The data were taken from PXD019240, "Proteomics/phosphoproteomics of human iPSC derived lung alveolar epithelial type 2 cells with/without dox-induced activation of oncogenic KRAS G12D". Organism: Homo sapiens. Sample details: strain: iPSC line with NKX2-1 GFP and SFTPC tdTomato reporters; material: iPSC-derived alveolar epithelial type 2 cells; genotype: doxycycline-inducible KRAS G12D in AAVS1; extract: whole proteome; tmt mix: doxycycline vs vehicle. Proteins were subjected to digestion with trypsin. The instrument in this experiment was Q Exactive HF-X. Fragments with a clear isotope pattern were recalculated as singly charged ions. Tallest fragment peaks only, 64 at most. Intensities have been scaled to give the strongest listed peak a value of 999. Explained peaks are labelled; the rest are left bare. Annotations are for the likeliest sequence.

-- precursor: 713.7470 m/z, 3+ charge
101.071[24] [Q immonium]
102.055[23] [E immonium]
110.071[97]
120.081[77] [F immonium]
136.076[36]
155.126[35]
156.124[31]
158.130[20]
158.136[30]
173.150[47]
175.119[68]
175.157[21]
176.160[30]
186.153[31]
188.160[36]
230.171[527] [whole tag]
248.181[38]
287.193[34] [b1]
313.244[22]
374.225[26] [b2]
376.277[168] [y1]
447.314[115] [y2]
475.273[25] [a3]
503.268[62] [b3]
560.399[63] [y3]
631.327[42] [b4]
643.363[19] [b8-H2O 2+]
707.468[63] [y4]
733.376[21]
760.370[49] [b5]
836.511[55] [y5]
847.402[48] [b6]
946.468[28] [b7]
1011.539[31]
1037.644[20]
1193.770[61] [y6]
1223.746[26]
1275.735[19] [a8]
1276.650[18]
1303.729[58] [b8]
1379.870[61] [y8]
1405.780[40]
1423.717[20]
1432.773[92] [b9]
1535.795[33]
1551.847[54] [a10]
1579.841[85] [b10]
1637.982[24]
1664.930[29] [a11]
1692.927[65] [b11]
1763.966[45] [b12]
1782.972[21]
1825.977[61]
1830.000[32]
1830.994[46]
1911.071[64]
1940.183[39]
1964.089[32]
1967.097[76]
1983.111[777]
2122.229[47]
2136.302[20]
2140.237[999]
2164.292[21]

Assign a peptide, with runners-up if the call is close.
{"[TMT6plex]-GSEQESVK[TMT6plex]EFLAK[TMT6plex]": "99%"}